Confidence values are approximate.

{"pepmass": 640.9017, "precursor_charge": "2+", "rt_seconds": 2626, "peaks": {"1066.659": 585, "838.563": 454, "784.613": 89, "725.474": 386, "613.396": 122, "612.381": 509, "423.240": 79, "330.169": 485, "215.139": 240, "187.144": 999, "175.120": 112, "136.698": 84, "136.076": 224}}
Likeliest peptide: TIDILLPNILR
Posterior probability: 99%
Molecular formula: C59H105N15O16; Backbone bonds with an ion: 6 of 10; Order not fixed by the main ion series: T1-I2, P7-L10
Interpreted peaks:
| m/z | ion |
|---|---|
| 175.120 | y1 |
| 187.144 | a2 |
| 215.139 | b2 |
| 330.169 | b3 |
| 612.381 | y5 |
| 725.474 | y6 |
| 838.563 | y7 |
| 1066.659 | y9 |

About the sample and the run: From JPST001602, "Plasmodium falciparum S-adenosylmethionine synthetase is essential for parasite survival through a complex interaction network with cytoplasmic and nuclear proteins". Sample details: organism: Plasmodium falciparum; strain: NF54; extract: streptavidin pull-down of biotinylated proteins; method: nanoLC-MS/MS Orbitrap Exploris 480 DDA positive mode. The digesting enzyme was trypsin. Tandem mass spectra were obtained by HCD.